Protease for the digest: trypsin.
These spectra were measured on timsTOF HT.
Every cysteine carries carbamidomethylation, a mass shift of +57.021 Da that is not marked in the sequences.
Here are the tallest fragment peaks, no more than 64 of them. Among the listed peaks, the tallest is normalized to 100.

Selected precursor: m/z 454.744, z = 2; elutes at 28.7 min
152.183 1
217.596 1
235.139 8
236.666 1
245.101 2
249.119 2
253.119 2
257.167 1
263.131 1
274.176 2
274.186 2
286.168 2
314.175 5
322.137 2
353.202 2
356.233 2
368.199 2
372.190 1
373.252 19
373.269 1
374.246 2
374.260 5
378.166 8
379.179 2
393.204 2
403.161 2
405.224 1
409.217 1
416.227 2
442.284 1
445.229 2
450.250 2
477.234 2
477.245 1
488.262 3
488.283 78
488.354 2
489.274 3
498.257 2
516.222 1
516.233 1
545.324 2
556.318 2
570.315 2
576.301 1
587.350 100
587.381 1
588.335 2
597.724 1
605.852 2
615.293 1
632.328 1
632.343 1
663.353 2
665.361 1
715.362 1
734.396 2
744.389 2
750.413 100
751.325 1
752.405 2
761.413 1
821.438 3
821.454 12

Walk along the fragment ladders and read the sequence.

A precursor at m/z 454.744 with charge 2+ means a neutral mass of 907.473 Da.

For the y series, read from the C-terminus and start from water plus a proton (19.018):
y2 274.186: +255.168 = a gap consistent with R + V
y3 373.252: +99.066 = V
y4 488.283: +115.031 = D
y5 587.350: +99.067 = V
y6 750.413: +163.063 = Y
y7 821.454: +71.041 = A
MH+ - last y ion: 87.03 = S

Putting the steps together: SAYVDV[255.168 Da]. This is not a full sequence.

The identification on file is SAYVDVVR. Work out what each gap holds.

255.168 Da is VR, whose residues add up to 255.170.
Whole peptide: calculated 907.476 Da, measured 907.473.

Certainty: 0.99
Peak assignments: 274.186 -> y2, 322.137 -> b3, 356.233 -> y3-NH3, 373.252 -> y3, 378.166 -> internal-YVD, 477.234 -> internal-YVDV, 488.283 -> y4, 570.315 -> y5-NH3, 587.350 -> y5, 750.413 -> y6, 821.454 -> y7